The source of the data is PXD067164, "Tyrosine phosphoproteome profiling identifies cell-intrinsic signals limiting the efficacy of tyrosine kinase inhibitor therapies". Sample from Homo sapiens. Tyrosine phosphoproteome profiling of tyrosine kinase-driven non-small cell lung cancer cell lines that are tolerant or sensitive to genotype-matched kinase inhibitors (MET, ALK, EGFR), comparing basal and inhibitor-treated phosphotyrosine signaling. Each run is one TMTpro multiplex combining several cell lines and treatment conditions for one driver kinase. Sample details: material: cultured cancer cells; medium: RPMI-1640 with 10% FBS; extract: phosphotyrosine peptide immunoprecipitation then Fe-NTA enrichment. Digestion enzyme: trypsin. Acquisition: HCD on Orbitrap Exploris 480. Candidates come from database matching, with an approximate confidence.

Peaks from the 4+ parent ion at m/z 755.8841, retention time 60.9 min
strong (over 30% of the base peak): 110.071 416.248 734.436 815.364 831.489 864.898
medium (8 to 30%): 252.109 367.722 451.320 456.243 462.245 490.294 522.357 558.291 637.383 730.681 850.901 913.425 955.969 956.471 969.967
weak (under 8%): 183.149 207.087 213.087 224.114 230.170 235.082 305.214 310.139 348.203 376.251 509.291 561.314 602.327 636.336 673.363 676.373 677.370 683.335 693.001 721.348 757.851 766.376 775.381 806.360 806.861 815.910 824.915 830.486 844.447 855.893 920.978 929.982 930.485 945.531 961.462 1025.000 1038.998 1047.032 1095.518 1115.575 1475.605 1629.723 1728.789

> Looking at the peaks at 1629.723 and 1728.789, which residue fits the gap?
The residue matching the gap of 99.066 is valine (V), residue mass 99.068.

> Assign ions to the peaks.
110.071: imm. H, 213.087: int PD, 224.114: int HN-CO, 252.109: int HN, 305.214: tag ion, 310.139: int PPD, 348.203: int PLH, 367.722: y4^2, 376.251: b1, 416.248: y5^2, 451.320: y1, 462.245: int PLHN, 490.294: b2, 522.357: y2, 558.291: b7^2, 636.336: b9^2, 637.383: y3, 730.681: b16^3, 734.436: y4, 757.851: b10^2, 806.360: b11-H2O^2, 806.861: b11-H2O^2+i, 815.364: b11^2, 831.489: y5, 844.447: b5, 855.893: b12-H2O^2, 864.898: b12^2, 913.425: b13^2, 945.531: y6, 961.462: b14-NH3^2, 969.967: b14^2, 1095.518: b16^2, 1115.575: b7, 1629.723: b11, 1728.789: b12

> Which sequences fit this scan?
  (tmtpro)-ANPQERDGVY(ph)DVPLHNPPDAK(tmtpro), 99%

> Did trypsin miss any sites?
Total missed: 1 (after R6).